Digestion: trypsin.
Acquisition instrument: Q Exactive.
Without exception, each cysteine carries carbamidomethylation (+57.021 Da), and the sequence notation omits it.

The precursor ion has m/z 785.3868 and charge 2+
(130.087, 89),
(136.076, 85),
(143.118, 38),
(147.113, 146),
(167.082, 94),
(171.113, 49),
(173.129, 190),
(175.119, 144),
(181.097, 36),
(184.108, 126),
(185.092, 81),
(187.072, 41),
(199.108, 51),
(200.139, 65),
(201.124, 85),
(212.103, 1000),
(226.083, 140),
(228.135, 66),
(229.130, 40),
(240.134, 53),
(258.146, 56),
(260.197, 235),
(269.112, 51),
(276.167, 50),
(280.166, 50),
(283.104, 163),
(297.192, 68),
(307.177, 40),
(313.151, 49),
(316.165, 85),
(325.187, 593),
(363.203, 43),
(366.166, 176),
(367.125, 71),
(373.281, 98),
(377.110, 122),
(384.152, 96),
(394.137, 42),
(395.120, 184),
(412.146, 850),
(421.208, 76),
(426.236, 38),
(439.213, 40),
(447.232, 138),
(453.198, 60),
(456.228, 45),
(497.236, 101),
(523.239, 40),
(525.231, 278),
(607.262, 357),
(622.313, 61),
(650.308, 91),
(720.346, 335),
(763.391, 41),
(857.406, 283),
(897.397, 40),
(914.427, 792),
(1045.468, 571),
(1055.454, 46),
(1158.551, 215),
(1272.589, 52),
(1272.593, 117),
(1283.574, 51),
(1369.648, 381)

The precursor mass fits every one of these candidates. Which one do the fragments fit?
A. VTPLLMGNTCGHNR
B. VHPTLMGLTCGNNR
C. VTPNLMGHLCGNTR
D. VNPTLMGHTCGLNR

Select C (VTPNLMGHLCGNTR).

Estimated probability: 0.99
Peak annotations: y8+ 914.43, int(PNL) 325.19, y9+ 1045.47, y12+ 1369.65, y5+ 607.26, y6+ 720.35, y7+ 857.41, y10+ 1158.55, a2+ 173.13, y1+ 175.12, y4+ 447.23, y11+ 1272.59, int(PNLMGH) 650.31, b2+ 201.12, b3-H2O+ 280.17, y2+ 276.17, int(TPN) 313.15, int(PNLM) 456.23, y8-NH3+ 897.40, y9++ 523.24, int(LMGH) 439.21, int(TPNL) 426.24